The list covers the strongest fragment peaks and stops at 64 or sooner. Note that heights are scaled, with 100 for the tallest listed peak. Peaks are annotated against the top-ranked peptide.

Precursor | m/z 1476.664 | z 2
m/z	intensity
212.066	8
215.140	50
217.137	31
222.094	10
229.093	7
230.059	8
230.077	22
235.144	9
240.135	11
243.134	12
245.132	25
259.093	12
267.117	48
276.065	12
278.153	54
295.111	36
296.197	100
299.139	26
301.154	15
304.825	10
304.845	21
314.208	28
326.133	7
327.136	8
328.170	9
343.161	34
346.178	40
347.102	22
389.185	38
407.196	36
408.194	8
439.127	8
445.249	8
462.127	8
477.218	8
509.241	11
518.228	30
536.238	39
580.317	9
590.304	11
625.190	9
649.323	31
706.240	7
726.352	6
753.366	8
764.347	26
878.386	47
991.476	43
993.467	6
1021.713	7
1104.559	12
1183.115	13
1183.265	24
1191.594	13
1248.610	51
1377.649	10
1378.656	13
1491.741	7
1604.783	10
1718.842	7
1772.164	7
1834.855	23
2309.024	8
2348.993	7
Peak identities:
278.153	y2+
407.196	y3+
536.238	y4+
649.323	y5+
764.347	y6+
878.386	y7+
991.476	y8+
1104.559	y9+
1191.594	y10+
1248.610	y11+
1377.649	y12+
1604.783	y14+
1718.842	y15+
314.208	b3+
445.249	b4+
389.185	y3-H2O+
518.228	y4-H2O+
296.197	b3-H2O+
590.304	b5-H2O+
753.366	b6-H2O+
215.140	int(TI)
217.137	int(IM-CO)
229.093	int(NN)
230.077	int(DN)
243.134	int(LE)
245.132	int(IM)
259.093	int(EE)
267.117	int(MY-CO)
276.065	int(C[+57.0215]D)
295.111	int(MY)
299.139	int(YY-CO)
327.136	int(YY)
328.170	int(TIM-H2O)
343.161	int(LND)
346.178	int(TIM)
347.102	int(C[+57.0215]DA)
408.194	int(IMY)
439.127	int(YC[+57.0215]D)
462.127	int(C[+57.0215]DAD)
509.241	int(TIMY)
1378.656	y12+ M+1
Candidates, best first:
- VTIMYYC[+57.0215]DADNNLEGSLLNDIEEMK at M+2	0.95
Theoretical neutral mass: 2949.3082 Da
Bond coverage: 15 of 24

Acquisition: Recorded for this sample: material: purified SUMO-remnant antibody; dose: 1 µg antibody; extract: LysC digest. Method used for fragmentation: HCD.